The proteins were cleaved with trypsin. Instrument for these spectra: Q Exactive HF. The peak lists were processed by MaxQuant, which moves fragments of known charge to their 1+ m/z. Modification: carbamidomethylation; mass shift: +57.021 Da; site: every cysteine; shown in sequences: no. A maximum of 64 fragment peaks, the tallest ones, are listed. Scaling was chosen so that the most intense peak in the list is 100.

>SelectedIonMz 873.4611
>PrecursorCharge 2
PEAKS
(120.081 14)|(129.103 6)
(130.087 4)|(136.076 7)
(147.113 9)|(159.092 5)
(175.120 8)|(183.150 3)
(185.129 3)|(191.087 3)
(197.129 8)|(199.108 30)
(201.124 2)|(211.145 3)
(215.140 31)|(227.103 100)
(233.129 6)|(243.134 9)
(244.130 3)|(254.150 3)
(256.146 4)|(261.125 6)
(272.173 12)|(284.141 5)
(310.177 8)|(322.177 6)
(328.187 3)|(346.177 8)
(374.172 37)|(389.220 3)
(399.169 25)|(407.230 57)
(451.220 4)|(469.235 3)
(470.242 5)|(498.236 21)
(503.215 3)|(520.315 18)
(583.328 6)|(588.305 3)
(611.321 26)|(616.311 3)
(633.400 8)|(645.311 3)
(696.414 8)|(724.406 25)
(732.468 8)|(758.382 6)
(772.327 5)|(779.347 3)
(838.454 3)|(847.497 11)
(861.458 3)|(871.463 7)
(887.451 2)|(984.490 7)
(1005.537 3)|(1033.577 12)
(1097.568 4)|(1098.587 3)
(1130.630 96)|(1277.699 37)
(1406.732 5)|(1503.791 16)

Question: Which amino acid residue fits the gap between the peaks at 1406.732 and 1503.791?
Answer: gap=97.059; residue=proline (P); residue mass=97.053

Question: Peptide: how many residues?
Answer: 14 residues in total.

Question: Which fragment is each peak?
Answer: 120.081 [Imm-F] | 129.103 [y1-H2O] | 130.087 [y1-NH3] | 136.076 [Imm-Y] | 147.113 [y1] | 159.092 [Imm-W] | 183.150 [int(LP-CO)] | 199.108 [int(PE-CO)] | 211.145 [int(LP)] | 215.140 [a2] | 227.103 [int(PE)] | 233.129 [int(PY-CO)] | 243.134 [b2] | 256.146 [int(PW-CO)] | 261.125 [int(PY)] | 284.141 [int(PW)] | 310.177 [y2] | 322.177 [b3-H2O] | 328.187 [int(DVL)] | 374.172 [int(PEF)] | 389.220 [y3-H2O] | 399.169 [int(PWD)] | 407.230 [y3] | 451.220 [b4-H2O] | 469.235 [b4] | 498.236 [int(PWDV)] | 520.315 [y4] | 611.321 [int(PWDVL)] | 633.400 [y5] | 724.406 [int(PWDVLL)] | 732.468 [y6] | 847.497 [y7] | 1033.577 [y8] | 1130.630 [y9] | 1277.699 [y10] | 1406.732 [y11] | 1503.791 [y12]

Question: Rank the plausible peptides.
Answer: ELPEFPWDVLLPYK
Match confidence: very high

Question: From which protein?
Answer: LL-diaminopimelate aminotransferase (dapL1, A0ABY3YSN7), residues 3 to 16.

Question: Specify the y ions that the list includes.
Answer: y1, y2, y3, y4, y5, y6, y7, y8, y9, y10, y11 and y12.

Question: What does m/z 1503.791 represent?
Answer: m/z 1503.791 is y12: the last 12 residues (PEFPWDVLLPYK), charge 1+.

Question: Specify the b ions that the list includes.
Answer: b2 and b4.